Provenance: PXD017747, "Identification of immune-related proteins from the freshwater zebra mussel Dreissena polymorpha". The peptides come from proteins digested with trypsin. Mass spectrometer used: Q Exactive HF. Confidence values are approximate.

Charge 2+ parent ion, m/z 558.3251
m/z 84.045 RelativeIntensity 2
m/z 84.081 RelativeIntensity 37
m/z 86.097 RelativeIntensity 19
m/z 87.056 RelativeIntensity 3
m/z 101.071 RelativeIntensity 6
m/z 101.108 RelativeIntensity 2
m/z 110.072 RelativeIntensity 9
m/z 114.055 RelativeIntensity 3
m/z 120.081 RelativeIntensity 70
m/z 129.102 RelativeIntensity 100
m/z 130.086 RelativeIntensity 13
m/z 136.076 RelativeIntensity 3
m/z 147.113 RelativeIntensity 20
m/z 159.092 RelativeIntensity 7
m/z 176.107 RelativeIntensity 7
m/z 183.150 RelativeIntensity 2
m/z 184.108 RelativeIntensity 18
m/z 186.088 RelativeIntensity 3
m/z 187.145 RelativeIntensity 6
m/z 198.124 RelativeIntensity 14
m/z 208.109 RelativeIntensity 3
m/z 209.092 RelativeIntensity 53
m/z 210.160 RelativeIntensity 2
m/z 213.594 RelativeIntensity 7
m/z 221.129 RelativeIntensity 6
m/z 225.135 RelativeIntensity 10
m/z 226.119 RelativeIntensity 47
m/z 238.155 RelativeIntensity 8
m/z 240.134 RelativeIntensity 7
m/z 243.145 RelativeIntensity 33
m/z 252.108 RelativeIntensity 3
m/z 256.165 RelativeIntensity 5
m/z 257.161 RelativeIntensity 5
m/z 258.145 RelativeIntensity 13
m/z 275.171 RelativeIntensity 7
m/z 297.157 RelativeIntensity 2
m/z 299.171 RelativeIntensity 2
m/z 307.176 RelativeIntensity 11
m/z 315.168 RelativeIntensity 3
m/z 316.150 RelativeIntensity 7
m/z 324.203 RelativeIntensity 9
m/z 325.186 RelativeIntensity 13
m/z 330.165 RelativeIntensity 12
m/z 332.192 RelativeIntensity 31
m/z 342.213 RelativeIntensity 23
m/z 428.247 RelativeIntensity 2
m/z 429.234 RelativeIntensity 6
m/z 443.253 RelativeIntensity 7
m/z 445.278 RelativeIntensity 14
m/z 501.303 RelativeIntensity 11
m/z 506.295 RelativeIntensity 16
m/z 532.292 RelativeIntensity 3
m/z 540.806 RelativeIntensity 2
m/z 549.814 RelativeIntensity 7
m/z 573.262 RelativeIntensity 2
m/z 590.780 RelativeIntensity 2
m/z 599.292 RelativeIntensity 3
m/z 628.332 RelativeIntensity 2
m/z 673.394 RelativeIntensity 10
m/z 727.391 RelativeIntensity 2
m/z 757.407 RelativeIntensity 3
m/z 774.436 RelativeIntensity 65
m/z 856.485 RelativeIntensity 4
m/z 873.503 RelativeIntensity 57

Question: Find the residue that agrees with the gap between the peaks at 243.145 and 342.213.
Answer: The distance between the peaks is 99.068, which fits the residue mass of valine (V), 99.068.

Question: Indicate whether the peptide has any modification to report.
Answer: The answer is no.

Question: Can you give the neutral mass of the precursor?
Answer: Multiplying (m/z − 1.00728) by 2 gives a neutral mass of 1114.636 Da.

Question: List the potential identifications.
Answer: NKVTDLLGQK
Probability correct: 99%

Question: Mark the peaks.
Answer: 129.102 is y1-H2O | 774.436 is y7 | 873.503 is y8 | 226.119 is b2-NH3 | 84.081 is K-NH3 immonium | 243.145 is b2 | 332.192 is y3 | 342.213 is b3 | 147.113 is y1 | 86.097 is L/I immonium | 445.278 is y4 | 130.086 is y1-NH3 | 258.145 is y2-NH3 | 325.186 is b3-NH3 | 330.165 is int. TDL | 501.303 is y9²⁺ | 673.394 is y6 | 225.135 is b2-H2O | 324.203 is b3-H2O | 275.171 is y2 | 443.253 is int. TDLL | 549.814 is prec-NH3²⁺ | 316.150 is int. VTD | 101.071 is Q immonium | 429.234 is int. VTDL | 257.161 is y2-H2O | 856.485 is y8-NH3 | 87.056 is a1 | 315.168 is y3-NH3 | 186.088 is int. GQ | 757.407 is y7-NH3 | 84.045 is Q-NH3 immonium | 101.108 is K immonium | 299.171 is int. LGQ | 428.247 is y4-NH3

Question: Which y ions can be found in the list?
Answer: y1, y2, y3, y4, y6, y7, y8 and y9.